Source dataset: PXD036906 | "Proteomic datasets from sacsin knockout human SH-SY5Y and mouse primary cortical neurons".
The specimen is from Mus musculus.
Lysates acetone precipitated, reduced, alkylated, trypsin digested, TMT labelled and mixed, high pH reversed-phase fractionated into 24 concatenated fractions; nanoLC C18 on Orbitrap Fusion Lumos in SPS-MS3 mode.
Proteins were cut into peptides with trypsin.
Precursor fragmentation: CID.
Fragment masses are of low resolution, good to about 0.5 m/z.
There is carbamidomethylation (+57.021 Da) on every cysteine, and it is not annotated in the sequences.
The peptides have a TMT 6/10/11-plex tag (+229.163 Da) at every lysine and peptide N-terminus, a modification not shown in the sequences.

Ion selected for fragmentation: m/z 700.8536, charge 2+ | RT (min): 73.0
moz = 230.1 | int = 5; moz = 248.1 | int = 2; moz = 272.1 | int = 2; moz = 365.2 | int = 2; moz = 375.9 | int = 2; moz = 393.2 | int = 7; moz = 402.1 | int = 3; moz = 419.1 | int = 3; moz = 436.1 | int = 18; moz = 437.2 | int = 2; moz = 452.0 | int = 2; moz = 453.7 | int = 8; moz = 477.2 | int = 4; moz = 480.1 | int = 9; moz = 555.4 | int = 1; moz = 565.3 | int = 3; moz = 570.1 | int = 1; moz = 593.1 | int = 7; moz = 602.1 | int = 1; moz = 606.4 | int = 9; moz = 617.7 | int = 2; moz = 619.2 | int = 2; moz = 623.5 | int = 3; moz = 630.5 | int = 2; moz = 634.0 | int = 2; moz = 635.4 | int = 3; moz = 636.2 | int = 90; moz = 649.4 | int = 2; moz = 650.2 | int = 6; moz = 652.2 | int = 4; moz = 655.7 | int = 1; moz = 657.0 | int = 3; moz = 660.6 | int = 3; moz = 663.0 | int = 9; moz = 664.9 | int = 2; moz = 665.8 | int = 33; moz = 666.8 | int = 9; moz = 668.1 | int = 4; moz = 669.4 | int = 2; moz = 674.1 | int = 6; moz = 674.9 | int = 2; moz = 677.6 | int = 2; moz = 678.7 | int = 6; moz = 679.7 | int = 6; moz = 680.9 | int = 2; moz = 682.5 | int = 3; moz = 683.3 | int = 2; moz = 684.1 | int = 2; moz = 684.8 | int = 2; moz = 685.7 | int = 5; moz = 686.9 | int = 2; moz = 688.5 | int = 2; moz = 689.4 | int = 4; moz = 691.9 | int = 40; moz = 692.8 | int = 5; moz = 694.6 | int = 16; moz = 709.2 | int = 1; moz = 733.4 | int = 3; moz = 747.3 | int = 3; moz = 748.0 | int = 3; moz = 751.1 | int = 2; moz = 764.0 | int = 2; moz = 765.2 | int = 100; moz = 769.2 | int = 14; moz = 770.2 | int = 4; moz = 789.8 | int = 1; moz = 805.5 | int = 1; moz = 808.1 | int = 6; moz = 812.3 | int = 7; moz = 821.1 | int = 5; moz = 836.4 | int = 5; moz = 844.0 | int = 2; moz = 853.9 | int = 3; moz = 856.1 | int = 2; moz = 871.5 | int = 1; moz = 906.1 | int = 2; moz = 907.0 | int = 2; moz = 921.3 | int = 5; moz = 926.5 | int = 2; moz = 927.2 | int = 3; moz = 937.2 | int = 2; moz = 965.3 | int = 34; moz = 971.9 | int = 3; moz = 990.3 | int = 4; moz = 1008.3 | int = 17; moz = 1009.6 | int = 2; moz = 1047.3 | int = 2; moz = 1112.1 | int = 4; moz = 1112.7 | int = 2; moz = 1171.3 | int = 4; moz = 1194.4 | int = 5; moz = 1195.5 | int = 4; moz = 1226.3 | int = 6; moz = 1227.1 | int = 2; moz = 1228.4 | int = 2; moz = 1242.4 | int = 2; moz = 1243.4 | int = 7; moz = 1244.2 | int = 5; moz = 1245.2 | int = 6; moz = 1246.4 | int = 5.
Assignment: YSLGDAEFNR (confidence 99%)
PTMs: only the fixed ones | Molecular formula: C59[13C]4H94N15[15N]O20 | Calculated monoisotopic mass: 1399.6935 Da | Explained intensity: 52% | Bonds covered: 7 of 9 | Protein's organism: Mus musculus | Precursor neutral mass: 1399.693 Da | Termini: one end was not made by the enzyme | Order not fixed by the main ion series: F8-R10
Annotated peaks:
* 365.2 = a1
* 393.2 = b1
* 419.1 = y3-NH3
* 436.1 = y3
* 437.2 = y3 iso1
* 480.1 = b2
* 593.1 = b3
* 636.2 = y5
* 650.2 = b4
* 691.9 = parent-H2O++
* 765.2 = b5
* 836.4 = b6
* 921.3 = y8
* 965.3 = b7
* 990.3 = y9-H2O
* 1008.3 = y9